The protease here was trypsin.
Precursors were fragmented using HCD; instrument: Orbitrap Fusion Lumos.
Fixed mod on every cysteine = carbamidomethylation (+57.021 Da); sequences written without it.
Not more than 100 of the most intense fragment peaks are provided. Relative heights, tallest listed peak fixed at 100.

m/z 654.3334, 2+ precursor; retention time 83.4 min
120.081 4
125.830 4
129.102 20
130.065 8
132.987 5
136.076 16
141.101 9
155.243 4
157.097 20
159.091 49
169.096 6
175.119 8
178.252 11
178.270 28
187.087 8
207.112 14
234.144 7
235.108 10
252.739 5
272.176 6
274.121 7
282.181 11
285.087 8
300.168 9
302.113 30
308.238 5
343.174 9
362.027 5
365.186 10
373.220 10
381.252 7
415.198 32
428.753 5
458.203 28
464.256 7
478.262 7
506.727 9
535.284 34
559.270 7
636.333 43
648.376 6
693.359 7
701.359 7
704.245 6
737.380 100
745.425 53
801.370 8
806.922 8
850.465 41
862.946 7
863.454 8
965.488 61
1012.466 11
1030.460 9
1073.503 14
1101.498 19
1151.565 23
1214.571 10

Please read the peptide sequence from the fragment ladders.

The 2+ precursor ion, m/z 654.3334, has neutral mass 1306.652 Da.

The y series is read from the C-terminus and starts from water plus a proton (19.018):
y1 175.119: +156.101 = R
y? 478.262: +303.143 = tentatively M(+15.99) + R, order unknown
y? 535.284: +57.022 = G
y? 636.333: +101.049 = T
y? 737.380: +101.047 = T
y? 850.465: +113.085 = L/I
y? 965.488: +115.023 = D
y? 1151.565: +186.077 = W
Delta mass, final y ion to intact peptide (MH+): 156.09 = tentatively R, or G + V, order unknown

Here is the b series, read from the N-terminus and starting from a proton (1.007):
b? 157.097: +156.090 = tentatively R, or G + V, order unknown
b? 343.174: +186.077 = W
b? 458.203: +115.029 = D

Sequence with mass gaps: [gap 156.090]WDLTTG[gap 303.143]R. Each L may be isoleucine.

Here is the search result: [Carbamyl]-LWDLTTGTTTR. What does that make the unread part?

156.090 = [Carbamyl]-L (calculated 156.090)
303.143 = TTT (calculated 303.143)
Whole peptide: calculated 1306.652 Da, measured 1306.652.

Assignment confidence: probable
Explained peaks: y1 175.119; y4 478.262; y5 535.284; y6 636.333; y7 737.380; y8 850.465; y9 965.488; y10 1151.565; b1 157.097; b2 343.174; b3 458.203; a1 129.102; internal WD-28 274.121; internal WD 302.113; internal WDL 415.198; Imm-W 159.091